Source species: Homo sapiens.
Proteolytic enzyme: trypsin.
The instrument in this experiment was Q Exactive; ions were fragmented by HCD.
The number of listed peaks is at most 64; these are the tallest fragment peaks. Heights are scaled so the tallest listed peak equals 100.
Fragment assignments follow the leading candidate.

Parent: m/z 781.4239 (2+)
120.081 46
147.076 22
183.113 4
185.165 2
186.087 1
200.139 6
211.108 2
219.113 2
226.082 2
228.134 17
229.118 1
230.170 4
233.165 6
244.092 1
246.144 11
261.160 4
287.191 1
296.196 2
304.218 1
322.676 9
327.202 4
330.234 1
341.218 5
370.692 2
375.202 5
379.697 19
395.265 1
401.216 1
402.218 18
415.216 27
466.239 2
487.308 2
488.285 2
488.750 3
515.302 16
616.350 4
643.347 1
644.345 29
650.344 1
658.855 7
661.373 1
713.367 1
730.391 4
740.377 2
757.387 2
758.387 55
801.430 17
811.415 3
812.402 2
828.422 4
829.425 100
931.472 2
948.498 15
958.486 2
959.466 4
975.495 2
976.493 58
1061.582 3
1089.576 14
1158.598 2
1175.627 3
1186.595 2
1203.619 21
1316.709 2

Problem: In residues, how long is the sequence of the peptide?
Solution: 12 residues in total.

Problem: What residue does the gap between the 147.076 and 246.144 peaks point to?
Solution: The gap equals 99.068 and corresponds to valine (V), which has a residue mass of 99.068.

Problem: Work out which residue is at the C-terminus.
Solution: Glutamine, symbol Q.

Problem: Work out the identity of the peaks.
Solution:
* 120.08 = imm(F)
* 147.08 = y1+
* 186.09 = internal-NA
* 219.11 = internal-AF
* 226.08 = internal-EN-H2O
* 228.13 = y2-H2O+
* 229.12 = y2-NH3+
* 230.17 = intact tag
* 233.17 = internal-FL-CO
* 244.09 = internal-EN
* 246.14 = y2+
* 261.16 = internal-FL
* 287.19 = b1+
* 327.20 = internal-NLV
* 341.22 = y3-H2O+
* 375.20 = internal-FLN
* 402.22 = b2+
* 487.31 = a3+
* 488.29 = internal-FLNL
* 515.30 = b3+
* 616.35 = a4+
* 644.35 = b4+
* 730.39 = a5+
* 740.38 = b5-H2O+
* 758.39 = b5+
* 801.43 = a6+
* 811.42 = b6-H2O+
* 812.40 = b6-NH3+
* 829.43 = b6+
* 948.50 = a7+
* 958.49 = b7-H2O+
* 959.47 = b7-NH3+
* 976.49 = b7+
* 1061.58 = a8+
* 1089.58 = b8+
* 1175.63 = a9+
* 1186.60 = b9-NH3+
* 1203.62 = b9+
* 1316.71 = b10+

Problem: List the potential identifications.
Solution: [TMT6plex]-GDLENAFLNLVQ (secure, 99%)